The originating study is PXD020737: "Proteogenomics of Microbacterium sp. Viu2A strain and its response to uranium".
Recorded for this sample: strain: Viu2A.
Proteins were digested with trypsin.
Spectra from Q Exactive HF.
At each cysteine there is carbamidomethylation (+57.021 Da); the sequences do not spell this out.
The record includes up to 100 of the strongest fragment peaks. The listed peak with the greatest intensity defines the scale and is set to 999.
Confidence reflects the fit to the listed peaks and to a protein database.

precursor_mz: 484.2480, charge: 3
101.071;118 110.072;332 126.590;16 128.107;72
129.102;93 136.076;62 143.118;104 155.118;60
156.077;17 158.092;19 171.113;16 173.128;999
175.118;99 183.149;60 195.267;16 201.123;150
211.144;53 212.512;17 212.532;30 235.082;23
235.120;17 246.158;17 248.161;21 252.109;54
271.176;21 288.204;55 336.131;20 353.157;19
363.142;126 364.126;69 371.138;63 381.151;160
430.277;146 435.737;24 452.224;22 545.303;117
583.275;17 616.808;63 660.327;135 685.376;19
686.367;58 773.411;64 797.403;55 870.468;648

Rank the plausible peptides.
TVENHPIDDAALR, secure

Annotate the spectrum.
110.072 = H immonium | 158.092 = y1-NH3 | 173.128 = a2 | 175.118 = y1 | 183.149 = internal-PI-CO | 201.123 = b2 | 211.144 = internal-PI | 235.120 = internal-HP | 252.109 = internal-NH | 271.176 = y2-NH3 | 288.204 = y2 | 363.142 = internal-ENH-H2O | 381.151 = internal-ENH | 430.277 = y4 | 435.737 = y8²⁺ | 545.303 = y5 | 583.275 = internal-PIDDAA | 616.808 = y11-H2O²⁺ | 660.327 = y6 | 773.411 = y7 | 870.468 = y8

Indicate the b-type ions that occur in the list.
b2.